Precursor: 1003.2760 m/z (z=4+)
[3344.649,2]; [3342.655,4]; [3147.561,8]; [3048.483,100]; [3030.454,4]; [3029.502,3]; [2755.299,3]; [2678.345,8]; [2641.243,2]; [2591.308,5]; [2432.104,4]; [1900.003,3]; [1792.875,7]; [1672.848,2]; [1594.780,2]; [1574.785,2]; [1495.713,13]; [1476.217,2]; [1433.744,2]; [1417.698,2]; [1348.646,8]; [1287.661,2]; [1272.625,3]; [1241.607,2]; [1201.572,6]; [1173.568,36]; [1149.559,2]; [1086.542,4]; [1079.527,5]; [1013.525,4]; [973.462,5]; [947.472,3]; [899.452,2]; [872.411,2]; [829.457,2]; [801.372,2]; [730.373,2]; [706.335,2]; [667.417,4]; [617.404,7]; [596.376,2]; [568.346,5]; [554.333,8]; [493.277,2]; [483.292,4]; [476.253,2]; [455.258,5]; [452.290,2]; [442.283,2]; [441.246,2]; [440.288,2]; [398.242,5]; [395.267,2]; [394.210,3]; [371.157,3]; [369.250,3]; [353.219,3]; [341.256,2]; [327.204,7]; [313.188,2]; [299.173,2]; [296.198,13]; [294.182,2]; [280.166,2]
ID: AIAIAAGVPVVPGTDSPISSLHEAH[Carbamidomethyl]EFSNTYGFPIIFK, probability 0.10 / AIAIAAGVPVVPGTDSPISSLH[Carbamidomethyl]EAHEFSNTYGFPIIFK, probability 0.10 / AIAIAAGVPVVPGTDSPISSLHEAHE[Carbamidomethyl]FSNTYGFPIIFK, probability 0.05 / AIAIAAGVPVVPGTDSPISSLHE[Carbamidomethyl]AHEFSNTYGFPIIFK, probability 0.05 / none of these, probability 0.70
Same sequence; the site is what is uncertain.
Explained peaks for the leading candidate: y2+ = 294.182, internal-VPV = 296.198, internal-AAGV = 299.173, internal-IAAG = 313.188, internal-AIAA = 327.204, a4+ = 341.256, internal-GVPV = 353.219, b4+ = 369.250, internal-PGTD = 371.157, internal-VPVV = 395.267, b5+ = 440.288, b7+ = 568.346, y5+ = 617.404, b8+ = 667.417, y12+ = 1433.744, y26++ = 1476.217, y22+ = 2591.308, y23+ = 2678.345, y27-H2O+ = 3030.454, y27+ = 3048.483, y28+ = 3147.561

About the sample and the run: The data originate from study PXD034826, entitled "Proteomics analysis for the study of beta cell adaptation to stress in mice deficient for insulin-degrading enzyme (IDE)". The sample analysed here came from Mus musculus. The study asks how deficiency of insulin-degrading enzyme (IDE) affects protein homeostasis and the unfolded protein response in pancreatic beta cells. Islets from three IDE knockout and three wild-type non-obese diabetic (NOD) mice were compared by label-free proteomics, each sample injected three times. Sample details: strain: NOD; material: pancreatic islets. Protein cleavage by trypsin. Data were collected on timsTOF. Multiply charged fragments may be listed at their singly charged m/z, since the data were charge-deconvoluted.